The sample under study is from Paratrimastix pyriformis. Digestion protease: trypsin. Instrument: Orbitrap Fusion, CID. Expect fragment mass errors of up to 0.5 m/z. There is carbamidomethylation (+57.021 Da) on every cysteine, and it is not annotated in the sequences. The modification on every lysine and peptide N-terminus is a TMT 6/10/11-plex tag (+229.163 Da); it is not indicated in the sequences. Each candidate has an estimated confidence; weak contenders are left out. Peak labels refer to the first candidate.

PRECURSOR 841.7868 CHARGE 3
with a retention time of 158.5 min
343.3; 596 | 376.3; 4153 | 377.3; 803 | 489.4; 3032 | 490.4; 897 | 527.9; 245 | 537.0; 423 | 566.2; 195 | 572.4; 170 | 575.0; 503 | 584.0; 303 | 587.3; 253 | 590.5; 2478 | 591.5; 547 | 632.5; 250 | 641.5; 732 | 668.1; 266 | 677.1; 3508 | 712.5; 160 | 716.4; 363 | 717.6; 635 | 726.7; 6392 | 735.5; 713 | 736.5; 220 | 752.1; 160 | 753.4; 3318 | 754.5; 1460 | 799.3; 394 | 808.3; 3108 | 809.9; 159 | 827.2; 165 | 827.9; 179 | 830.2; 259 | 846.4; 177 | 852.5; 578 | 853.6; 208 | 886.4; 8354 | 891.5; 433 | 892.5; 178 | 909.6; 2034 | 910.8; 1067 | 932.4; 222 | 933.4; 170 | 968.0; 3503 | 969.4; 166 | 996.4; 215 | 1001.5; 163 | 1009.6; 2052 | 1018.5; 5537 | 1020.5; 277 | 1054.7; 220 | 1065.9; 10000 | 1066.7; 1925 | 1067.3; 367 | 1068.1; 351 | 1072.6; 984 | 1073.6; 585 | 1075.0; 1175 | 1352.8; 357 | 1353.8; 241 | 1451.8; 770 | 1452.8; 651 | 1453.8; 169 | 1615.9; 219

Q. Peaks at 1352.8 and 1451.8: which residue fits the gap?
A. A gap of 99.0 fits valine (V), residue mass 99.1.

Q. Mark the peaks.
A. 376.3 is y1 +K, 489.4 is y2 +L, 590.5 is y3 +T, 753.4 is y4 +Y, 852.5 is y5 +V, 909.6 is y6 +G, 1072.6 is y7 +Y, 537.0 is y7(2+), 343.3 is b1 +L, 587.3 is b3 +PF, 716.4 is b4 +E, 932.4 is b6 +ES, 641.5 is b9(2+) +SFD, 1352.8 is b10 +A, 677.1 is b10(2+), 1451.8 is b11 +V, 726.7 is b11(2+), 808.3 is b12(2+) +Y, 886.4 is b14(2+) +GV, 968.0 is b15(2+) +Y, 1075.0 is b17(2+) +TL, 735.5 is y4-H2O, 891.5 is y6-H2O, 1054.7 is y7-H2O, 632.5 is b9-H2O(2+), 377.3 is y1 iso1, 490.4 is y2 iso1, 591.5 is y3 iso1, 754.5 is y4 iso1, 853.6 is y5 iso1, 892.5 is y6-H2O iso1, 933.4 is b6 iso1, 1073.6 is y7 iso1, 1353.8 is b10 iso1, 1452.8 is b11 iso1

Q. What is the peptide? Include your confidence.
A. {"LPFEESSFDAVYGVYTLK": "very strong"}

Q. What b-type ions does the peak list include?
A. b1, b3, b4, b6, b9, b10, b11, b12, b14, b15 and b17.

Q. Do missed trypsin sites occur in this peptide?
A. The peptide contains none.

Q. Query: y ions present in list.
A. y1, y2, y3, y4, y5, y6 and y7.